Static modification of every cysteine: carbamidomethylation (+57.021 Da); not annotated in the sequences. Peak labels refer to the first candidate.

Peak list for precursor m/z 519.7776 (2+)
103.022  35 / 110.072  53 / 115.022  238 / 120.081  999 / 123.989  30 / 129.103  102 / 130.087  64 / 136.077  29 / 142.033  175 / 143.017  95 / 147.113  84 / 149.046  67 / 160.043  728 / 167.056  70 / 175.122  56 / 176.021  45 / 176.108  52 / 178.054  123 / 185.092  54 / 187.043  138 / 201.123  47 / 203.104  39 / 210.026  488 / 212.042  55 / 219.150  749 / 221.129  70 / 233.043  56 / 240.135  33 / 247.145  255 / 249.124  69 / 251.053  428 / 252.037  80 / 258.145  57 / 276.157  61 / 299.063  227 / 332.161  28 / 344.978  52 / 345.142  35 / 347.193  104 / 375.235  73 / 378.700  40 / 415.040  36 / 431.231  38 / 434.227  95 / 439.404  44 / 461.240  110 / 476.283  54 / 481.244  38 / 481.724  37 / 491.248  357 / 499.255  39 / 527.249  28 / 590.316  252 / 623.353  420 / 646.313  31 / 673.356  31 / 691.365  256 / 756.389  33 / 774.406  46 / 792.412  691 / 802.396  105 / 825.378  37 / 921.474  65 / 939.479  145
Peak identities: F immonium (120.081); y1-18 (129.103); y1-17 (130.087); y1 (147.113); internal TT-18 (185.092); internal TV (201.123); internal TT (203.104); a2 (219.150); internal FT-28 (221.129); b2 (247.145); internal FT (249.124); y2-18 (258.145); y2 (276.157); internal GSAE (345.142); y3 (347.193); b4-18 (431.231); y4 (434.227); y9-18^2 (461.240); y5 (491.248); y6 (590.316); y7-18 (673.356); y7 (691.365); y8-18 (774.406); y8 (792.412); y9-18 (921.474); y9 (939.479)
Sequence: VFTTVGSAEK (prob. 99%)
Calculated monoisotopic mass: 1037.5393 Da
Share of listed intensity explained: 53%
Backbone bonds with an ion: 9 of 9
Protein match: Fatty acid synthase (FASN, P49327)
Position in protein: 1695-1704

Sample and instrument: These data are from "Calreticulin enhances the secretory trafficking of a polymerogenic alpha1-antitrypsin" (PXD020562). The origin of the sample is Homo sapiens. Experimental condition: strain: Huh7.5; material: hepatoma cells; treatment: transfected with eYFP-ATZ; extract: GFP-Trap pull-down of eYFP-ATZ. Proteins were digested with trypsin. The method of fragmentation was HCD.